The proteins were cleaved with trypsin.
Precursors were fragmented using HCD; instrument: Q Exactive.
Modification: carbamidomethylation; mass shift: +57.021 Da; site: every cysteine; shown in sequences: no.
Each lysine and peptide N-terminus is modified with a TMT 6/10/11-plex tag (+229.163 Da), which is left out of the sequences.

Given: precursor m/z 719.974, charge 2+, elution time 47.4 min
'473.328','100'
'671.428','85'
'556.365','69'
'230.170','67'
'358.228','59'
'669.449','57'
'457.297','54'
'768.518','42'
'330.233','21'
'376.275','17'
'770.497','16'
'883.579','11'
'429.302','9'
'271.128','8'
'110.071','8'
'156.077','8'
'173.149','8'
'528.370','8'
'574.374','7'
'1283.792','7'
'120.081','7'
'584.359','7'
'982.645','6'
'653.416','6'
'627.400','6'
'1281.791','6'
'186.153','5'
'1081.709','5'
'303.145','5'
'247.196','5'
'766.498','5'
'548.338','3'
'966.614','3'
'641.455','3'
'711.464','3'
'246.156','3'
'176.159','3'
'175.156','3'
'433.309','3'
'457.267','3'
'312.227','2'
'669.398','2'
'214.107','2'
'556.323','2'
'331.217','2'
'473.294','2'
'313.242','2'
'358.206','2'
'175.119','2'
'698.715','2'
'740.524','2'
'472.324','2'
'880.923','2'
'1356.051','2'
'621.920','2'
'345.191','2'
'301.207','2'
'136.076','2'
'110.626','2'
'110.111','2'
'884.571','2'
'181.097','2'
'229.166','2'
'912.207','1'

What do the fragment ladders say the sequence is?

The precursor appears at m/z 719.974 with charge 2+; its neutral mass is 1437.933 Da.

y series, reading in from the C-terminus, initial value water plus a proton (19.018):
y1 376.275: +357.257 = K(+229.16)
y2 473.328: +97.053 = P
y3 574.374: +101.046 = T
y4 671.428: +97.054 = P
y5 770.497: +99.069 = V
y6 883.579: +113.082 = L/I
y7 982.645: +99.066 = V
y8 1081.709: +99.064 = V
Going from the last y ion to the whole peptide (MH+): 357.23 = Q with the terminal +229.16

The b series is read from the N-terminus and starts from a proton (1.007):
b1 358.228: +357.221 = Q with the terminal +229.16
b2 457.297: +99.069 = V
b3 556.365: +99.068 = V
b4 669.449: +113.084 = L/I
b5 768.518: +99.069 = V
b7 966.614: +198.096 = a gap that could be P + T
From the last b ion to the whole peptide (MH+ - H2O): 454.32 = a gap that could be K(+229.16) + P

The spectrum matches QVVIVPTPK, whose calculated mass is 1437.932 Da. The mass differences alone cannot distinguish L from I.

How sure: firm, 99%
What each peak is: 230.170 is cleaved tag, 312.227 is internal-VVI, 330.233 is a(1), 358.228 is b(1), 376.275 is y(1), 429.302 is a(2), 457.297 is b(2), 473.328 is y(2), 528.370 is a(3), 556.365 is b(3), 574.374 is y(3), 641.455 is a(4), 653.416 is y(4)-H2O, 669.449 is b(4), 671.428 is y(4), 711.464 is parent-NH3^2, 740.524 is a(5), 768.518 is b(5), 770.497 is y(5), 883.579 is y(6), 966.614 is b(7), 982.645 is y(7), 1081.709 is y(8)